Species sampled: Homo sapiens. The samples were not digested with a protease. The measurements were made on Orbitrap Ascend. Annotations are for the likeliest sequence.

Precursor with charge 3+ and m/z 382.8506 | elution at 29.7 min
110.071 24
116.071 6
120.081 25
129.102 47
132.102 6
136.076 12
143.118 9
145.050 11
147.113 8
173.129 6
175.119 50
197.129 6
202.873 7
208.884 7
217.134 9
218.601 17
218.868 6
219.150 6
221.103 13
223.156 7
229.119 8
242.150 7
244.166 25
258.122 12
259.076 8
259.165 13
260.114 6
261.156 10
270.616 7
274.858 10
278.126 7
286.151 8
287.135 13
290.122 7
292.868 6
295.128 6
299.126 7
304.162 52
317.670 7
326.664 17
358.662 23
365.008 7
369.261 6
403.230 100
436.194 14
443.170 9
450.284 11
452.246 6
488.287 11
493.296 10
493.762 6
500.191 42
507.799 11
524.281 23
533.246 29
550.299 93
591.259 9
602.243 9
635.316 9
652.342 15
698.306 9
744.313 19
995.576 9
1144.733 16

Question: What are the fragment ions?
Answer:
175.119,y1 +R
304.162,y2 +E
403.230,y3 +V
550.299,y4 +F
443.170,b4
500.191,b5 +G
299.126,b6 2+ +P
744.313,b7 +F
286.151,y2-H2O
287.135,y2-NH3
278.126,b3-H2O
436.194,b5-CH4SO
533.246,b6-CH4SO
290.122,b6-H2O 2+
229.119,VE internal
110.071,immonium H
120.081,immonium F

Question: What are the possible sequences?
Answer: GTHM(+15.99)GPFVER
Chance of being right: 99%
Competing matches: none close

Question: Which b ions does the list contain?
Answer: b4, b5, b6 and b7.